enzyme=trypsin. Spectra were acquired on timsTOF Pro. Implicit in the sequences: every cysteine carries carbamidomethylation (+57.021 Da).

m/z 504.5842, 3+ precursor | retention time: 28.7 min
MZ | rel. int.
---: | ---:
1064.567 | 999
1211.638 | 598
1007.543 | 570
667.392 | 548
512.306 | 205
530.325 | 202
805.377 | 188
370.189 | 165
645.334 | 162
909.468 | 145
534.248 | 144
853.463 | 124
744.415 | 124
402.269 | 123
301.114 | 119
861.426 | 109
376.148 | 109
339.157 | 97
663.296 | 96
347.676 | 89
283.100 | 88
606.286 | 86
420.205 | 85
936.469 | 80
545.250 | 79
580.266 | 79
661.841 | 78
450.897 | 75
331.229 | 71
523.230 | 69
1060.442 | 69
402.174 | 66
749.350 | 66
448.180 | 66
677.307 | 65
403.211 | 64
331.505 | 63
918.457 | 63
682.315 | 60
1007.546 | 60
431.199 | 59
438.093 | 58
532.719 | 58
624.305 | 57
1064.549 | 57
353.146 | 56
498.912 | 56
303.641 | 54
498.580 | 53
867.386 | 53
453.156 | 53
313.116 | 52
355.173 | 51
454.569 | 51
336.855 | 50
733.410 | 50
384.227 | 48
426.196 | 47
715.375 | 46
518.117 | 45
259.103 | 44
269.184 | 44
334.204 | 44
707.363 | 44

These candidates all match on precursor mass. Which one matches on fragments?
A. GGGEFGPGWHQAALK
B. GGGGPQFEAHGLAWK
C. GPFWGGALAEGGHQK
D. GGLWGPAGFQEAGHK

Option A. b and y ions matched to peaks: 11 for A, 0 for B, 1 for C and 0 for D.

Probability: 0.99
Labelled peaks: y3 (331.229), y4 (402.269), y5 (530.325), y6 (667.392), y6++ (334.204), y7 (853.463), y9 (1007.543), y10 (1064.567), y11 (1211.638), b4 (301.114), b5 (448.180), y12-H2O++ (661.841), b4-H2O (283.100), p-H2O+++ (498.580), p-NH3+++ (498.912), int. QAAL (384.227)